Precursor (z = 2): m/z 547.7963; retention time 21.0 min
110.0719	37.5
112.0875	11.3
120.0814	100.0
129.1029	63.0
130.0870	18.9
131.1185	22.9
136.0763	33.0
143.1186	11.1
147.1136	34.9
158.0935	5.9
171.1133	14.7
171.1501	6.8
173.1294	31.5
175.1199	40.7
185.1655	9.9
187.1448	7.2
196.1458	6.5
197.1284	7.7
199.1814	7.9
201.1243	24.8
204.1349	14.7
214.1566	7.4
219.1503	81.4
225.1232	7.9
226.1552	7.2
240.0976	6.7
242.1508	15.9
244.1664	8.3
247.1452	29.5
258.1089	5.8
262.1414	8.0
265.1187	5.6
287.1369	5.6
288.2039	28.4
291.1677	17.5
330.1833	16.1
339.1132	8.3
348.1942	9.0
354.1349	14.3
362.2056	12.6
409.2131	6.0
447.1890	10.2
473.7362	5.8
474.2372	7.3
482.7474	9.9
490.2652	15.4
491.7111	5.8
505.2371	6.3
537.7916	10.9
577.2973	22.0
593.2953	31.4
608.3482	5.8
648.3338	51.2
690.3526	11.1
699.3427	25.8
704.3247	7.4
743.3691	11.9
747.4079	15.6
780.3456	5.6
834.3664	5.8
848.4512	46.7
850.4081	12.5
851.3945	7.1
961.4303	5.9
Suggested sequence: FVTVASGAASGK, 99%
PTMs: none | Chemical formula: C48H79N13O16 | Calculated monoisotopic mass: 1093.5768 Da | Precursor error: +1.2 ppm | Intensity explained: 55% | Bonds covered: 9 of 11 | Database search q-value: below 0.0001 | Neutral mass: 1093.578 Da | Stretches of unproven order: F1-V2, G7-A8
Explained peaks:
y1: 147.1136
y2: 204.1349
y3: 291.1677
y4: 362.2056
y6: 490.2652
y7: 577.2973
y8: 648.3338
y9: 747.4079
y10: 848.4512
b2: 247.1452
b3: 348.1942
y1-H2O: 129.1029
y1-NH3: 130.0870
b3-H2O: 330.1833
a2: 219.1503
VA-CO internal: 143.1186
VA internal: 171.1133
VT-CO internal: 173.1294
VT internal: 201.1243
ASGA internal: 287.1369
immonium F: 120.0814

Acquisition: Proteins were proteolysed with trypsin. MS/MS fragmentation: HCD.